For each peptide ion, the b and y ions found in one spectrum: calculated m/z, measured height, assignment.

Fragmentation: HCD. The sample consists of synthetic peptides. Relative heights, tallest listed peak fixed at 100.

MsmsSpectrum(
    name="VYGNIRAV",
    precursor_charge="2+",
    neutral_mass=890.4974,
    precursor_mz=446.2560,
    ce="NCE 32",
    Mz=np.array([118.0863, 263.1390, 345.2245, 458.3085, 572.3515, 629.3729, 792.4363]),
    ab=np.array([2, 5, 3, 4, 7, 100, 45]),
    ion=["y(1)+", "b(2)+", "y(3)+", "y(4)+", "y(5)+", "y(6)+", "y(7)+"]
)

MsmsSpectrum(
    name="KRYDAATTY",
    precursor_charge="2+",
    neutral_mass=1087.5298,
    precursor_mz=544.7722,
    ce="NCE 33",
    Mz=np.array([182.0812, 282.1505, 283.1288, 285.2033, 317.6690, 353.1876, 384.1765, 403.7114, 448.2667, 454.2352, 563.2936, 634.3307, 705.3679, 806.4155, 907.4632, 960.4421]),
    ab=np.array([94, 2, 100, 6, 6, 15, 4, 22, 3, 21, 35, 29, 79, 59, 19, 1]),
    ion=["y(1)+", "b(4)++", "y(2)+", "b(2)+", "b(5)++", "b(6)++", "y(3)+", "b(7)++", "b(3)+", "b(8)++", "b(4)+", "b(5)+", "b(6)+", "b(7)+", "b(8)+", "y(8)+"]
)

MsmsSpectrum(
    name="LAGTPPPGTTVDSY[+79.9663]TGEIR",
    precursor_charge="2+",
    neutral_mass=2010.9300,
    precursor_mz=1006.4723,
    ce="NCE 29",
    Mz=np.array([175.1190, 185.1284, 242.1499, 288.2030, 343.1976, 738.3243, 786.8507, 835.3771, 905.3765, 1020.4034, 1119.4718, 1220.5195, 1378.5886, 1475.6414, 1572.6941, 1669.7469]),
    ab=np.array([1, 2, 2, 3, 3, 7, 20, 100, 6, 4, 1, 2, 3, 7, 5, 5]),
    ion=["y(1)+", "b(2)+", "b(3)+", "y(2)+", "b(4)+", "y(13)++", "y(14)++", "y(15)++", "y(7)+", "y(8)+", "y(9)+", "y(10)+", "y(12)+", "y(13)+", "y(14)+", "y(15)+"]
)

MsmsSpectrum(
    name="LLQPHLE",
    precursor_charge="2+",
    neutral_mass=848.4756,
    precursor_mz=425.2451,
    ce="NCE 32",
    Mz=np.array([148.0604, 227.1754, 261.1445, 355.2340, 368.7030, 398.2034, 495.2562, 589.3456, 623.3148, 702.4297, 736.3988]),
    ab=np.array([4, 21, 8, 3, 2, 100, 99, 5, 11, 2, 15]),
    ion=["y(1)+", "b(2)+", "y(2)+", "b(3)+", "y(6)++", "y(3)+", "y(4)+", "b(5)+", "y(5)+", "b(6)+", "y(6)+"]
)

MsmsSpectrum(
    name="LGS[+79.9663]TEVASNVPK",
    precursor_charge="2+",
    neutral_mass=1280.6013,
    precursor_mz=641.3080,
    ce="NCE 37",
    Mz=np.array([147.1128, 171.1128, 244.1656, 338.1112, 343.2340, 457.2769, 544.3090, 615.3461, 714.4145, 843.4570, 944.5048]),
    ab=np.array([15, 11, 100, 4, 7, 3, 16, 37, 30, 13, 3]),
    ion=["y(1)+", "b(2)+", "y(2)+", "b(3)+", "y(3)+", "y(4)+", "y(5)+", "y(6)+", "y(7)+", "y(8)+", "y(9)+"]
)

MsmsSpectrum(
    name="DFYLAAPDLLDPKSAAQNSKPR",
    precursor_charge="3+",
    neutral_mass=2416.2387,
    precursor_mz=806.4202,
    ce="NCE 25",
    Mz=np.array([263.1026, 272.1717, 426.1660, 539.2500, 592.3307, 610.2871, 649.8442, 681.3243, 706.3862, 762.9283, 800.4373, 820.4418, 868.9681, 904.4867, 940.0052, 958.5065, 996.5472, 1078.0790, 1183.6542, 1298.6812]),
    ab=np.array([15, 1, 29, 10, 9, 11, 2, 7, 2, 5, 2, 2, 100, 59, 85, 1, 34, 13, 16, 2]),
    ion=["b(2)+", "y(2)+", "b(3)+", "b(4)+", "y(11)++", "b(5)+", "y(12)++", "b(6)+", "y(13)++", "y(14)++", "y(7)+", "y(15)++", "y(16)++", "y(17)++", "y(18)++", "y(9)+", "y(19)++", "y(20)++", "y(11)+", "y(12)+"]
)

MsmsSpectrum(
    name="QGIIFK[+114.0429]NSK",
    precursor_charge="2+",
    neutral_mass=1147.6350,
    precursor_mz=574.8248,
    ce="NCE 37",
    Mz=np.array([147.1128, 186.0873, 234.1448, 299.1714, 348.1878, 369.2007, 425.7427, 590.3256, 737.3940, 850.4781, 963.5622, 1002.5367, 1020.5837]),
    ab=np.array([15, 41, 22, 42, 62, 3, 2, 66, 100, 41, 8, 2, 6]),
    ion=["y(1)+", "b(2)+", "y(2)+", "b(3)+", "y(3)+", "y(5)++", "y(6)++", "y(4)+", "y(5)+", "y(6)+", "y(7)+", "b(8)+", "y(8)+"]
)